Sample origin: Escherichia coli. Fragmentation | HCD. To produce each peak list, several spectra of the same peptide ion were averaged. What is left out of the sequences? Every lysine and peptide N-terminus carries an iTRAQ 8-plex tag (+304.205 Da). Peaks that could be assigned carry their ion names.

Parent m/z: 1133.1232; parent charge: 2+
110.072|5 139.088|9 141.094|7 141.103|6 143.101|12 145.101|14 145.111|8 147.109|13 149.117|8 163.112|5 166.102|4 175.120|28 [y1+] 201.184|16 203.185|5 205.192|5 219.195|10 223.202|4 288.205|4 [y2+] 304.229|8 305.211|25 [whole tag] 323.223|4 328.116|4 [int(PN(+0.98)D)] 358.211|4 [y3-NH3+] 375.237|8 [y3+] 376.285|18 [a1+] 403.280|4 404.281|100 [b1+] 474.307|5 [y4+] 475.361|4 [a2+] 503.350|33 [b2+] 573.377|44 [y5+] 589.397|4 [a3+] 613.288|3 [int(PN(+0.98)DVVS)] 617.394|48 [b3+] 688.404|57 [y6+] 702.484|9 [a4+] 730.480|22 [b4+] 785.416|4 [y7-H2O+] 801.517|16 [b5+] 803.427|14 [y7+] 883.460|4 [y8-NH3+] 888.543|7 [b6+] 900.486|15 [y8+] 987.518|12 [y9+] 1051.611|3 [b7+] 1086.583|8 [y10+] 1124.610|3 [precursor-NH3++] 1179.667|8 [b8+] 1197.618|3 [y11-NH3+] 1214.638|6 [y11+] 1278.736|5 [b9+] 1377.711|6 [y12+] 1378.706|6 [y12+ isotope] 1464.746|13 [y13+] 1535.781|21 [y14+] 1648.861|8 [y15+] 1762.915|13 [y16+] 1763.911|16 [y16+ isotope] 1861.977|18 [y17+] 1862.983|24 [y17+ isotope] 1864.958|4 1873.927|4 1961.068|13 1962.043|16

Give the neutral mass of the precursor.
From (m/z − 1.00728) × 2 we get 2264.232 Da.

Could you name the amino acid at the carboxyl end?
Arginine, written R.

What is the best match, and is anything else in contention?
1. VVNIASYQVSPN(+0.98)DVVSIR 0.99

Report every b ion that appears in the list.
b1, b2, b3, b4, b5, b6, b7, b8 and b9.

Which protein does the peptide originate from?
Small ribosomal subunit protein uS4 (rpsD, P0A7V8), residues 129 to 146.